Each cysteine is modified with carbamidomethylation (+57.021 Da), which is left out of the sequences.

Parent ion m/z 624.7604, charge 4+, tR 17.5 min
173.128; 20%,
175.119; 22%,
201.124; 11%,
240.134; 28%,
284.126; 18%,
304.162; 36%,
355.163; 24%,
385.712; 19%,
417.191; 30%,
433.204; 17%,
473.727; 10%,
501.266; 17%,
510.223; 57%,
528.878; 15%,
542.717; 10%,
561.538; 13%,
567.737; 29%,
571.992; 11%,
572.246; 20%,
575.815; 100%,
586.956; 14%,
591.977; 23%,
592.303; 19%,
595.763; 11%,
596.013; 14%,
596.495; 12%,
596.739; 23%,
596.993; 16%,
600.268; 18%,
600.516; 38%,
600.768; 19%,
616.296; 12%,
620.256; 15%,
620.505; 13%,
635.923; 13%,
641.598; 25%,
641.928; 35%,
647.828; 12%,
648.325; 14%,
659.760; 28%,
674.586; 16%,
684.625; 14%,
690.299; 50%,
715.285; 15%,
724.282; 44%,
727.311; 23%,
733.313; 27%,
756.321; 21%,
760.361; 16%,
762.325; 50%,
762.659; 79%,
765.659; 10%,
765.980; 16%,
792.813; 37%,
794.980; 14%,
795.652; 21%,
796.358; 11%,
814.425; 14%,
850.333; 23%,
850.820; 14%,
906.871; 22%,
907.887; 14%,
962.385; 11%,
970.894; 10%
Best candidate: LSEKQLDHES[Phospho]DDADREDEER (almost certain)
Modified residues: phosphorylation on S10; Molecular formula: C95H151N30O47P; Precursor mass error: +1.6 ppm; Explained intensity: 36%; Protein: DmX-like protein 2 (Dmxl2, Q8BPN8); Location: 414-433; Organism: Mus musculus; Precursor neutral mass: 2495.012 Da
Peaks accounted for: a2 = 173.128, y1 = 175.119, b2 = 201.124, y2 = 304.162, y6(2+) = 417.191, y3 = 433.204, y8(2+) = 510.223, y13(3+) = 561.538, y9(2+) = 567.737, p-98(4+) = 600.268, p-98(4+) 13C = 600.516, p-98(4+) 13C2 = 600.768, p-18(4+) = 620.256, p-17(4+) = 620.505, y11-98(2+) = 659.760, y12-98(2+) = 724.282, y13-98(2+) = 792.813, y19(3+) = 794.980, b7 = 814.425, y14-98(2+) = 850.333, y15-98(2+) = 906.871, y16-98(2+) = 970.894

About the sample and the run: Sample origin: Mus musculus. Sample details: strain: C57; material: sensorimotor cortex homogenate; treatment: alpha-synuclein preformed fibrils; time: 3 months post-injection; extract: phosphopeptide enrichment (PolyMAC). Proteolysis was carried out with trypsin. Fragmentation: HCD; instrument: Orbitrap Fusion Lumos.